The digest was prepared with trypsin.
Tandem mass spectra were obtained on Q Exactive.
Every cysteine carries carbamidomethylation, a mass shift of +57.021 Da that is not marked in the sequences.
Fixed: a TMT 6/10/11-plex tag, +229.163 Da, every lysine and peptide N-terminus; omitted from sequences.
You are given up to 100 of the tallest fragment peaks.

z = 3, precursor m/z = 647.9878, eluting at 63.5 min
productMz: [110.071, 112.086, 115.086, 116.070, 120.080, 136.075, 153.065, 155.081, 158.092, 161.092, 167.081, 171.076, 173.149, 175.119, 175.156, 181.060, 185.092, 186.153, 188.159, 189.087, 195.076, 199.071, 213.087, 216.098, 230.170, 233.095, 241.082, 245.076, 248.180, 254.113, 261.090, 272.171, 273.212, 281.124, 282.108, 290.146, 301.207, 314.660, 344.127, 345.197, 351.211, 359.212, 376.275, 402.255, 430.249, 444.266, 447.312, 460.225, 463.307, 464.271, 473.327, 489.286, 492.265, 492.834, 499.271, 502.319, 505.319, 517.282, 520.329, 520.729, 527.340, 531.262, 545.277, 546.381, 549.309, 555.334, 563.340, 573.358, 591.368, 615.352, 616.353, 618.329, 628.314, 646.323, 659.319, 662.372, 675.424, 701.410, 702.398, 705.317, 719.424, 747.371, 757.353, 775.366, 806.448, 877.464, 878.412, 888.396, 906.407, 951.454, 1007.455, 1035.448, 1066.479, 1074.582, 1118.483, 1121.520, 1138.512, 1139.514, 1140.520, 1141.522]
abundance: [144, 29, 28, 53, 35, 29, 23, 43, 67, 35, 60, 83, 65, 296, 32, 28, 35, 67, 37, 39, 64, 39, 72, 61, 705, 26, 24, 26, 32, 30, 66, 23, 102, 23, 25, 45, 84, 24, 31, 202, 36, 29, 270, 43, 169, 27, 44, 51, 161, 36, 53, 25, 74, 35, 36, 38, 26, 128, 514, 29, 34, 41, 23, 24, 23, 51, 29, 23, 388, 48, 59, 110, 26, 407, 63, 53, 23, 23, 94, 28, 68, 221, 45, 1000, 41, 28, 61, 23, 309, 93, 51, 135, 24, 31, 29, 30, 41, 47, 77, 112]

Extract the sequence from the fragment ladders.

Since the precursor at m/z 647.9878 has charge 3+, its neutral mass is 1940.942 Da.

y-ion ladder, read starting at the C-terminus, from H2O plus a proton (19.018):
y1 376.275: +357.257 = K(+229.16)
y2 463.307: +87.032 = S
y3 520.329: +57.022 = G
y4 591.368: +71.039 = A
y5 719.424: +128.056 = Q
Going from the last y ion to the whole peptide (MH+): 1222.52 = an unresolved gap

We read the b series from the N-terminus, starting from a proton (1.007):
b1 301.207: +300.200 = A with the terminal +229.16
b2 430.249: +129.042 = E
b3 517.282: +87.033 = S
b4 646.323: +129.041 = E
b5 775.366: +129.043 = E
b6 906.407: +131.041 = M
b7 1035.448: +129.041 = E

Given the precursor mass, the b ion at 1035.448 and the y ion at 719.424 break bonds that are 188.08 apart: maybe S + T; order not shown

Sequence with mass gaps: AESEEME{188.08}QAGSK.

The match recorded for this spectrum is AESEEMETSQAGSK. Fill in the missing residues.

- TS: calculated 188.080, observed 188.08
Whole peptide: calculated 1940.940 Da, measured 1940.942.

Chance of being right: 99%
Fragment assignments:
775.366  b5
230.170  tag ion
520.329  y3
646.323  b4
591.368  y4
906.407  b6
376.275  y1
747.371  a5
430.249  b2
463.307  y2
1035.448  b7
517.282  b3
618.329  a4
273.212  a1
702.398  y5-17
301.207  b1
171.076  internal-TS-18
719.424  y5
261.090  internal-EM
216.098  internal-SQ
878.412  a6
1007.455  a7
757.353  b5-18
402.255  a2
189.087  internal-TS
502.319  y3-18
351.211  y5-18^2
499.271  b3-18
161.092  internal-TS-28
1118.483  b8-18
628.314  b4-18
233.095  internal-EM-28
489.286  a3
573.358  y4-18
701.410  y5-18
888.396  b6-18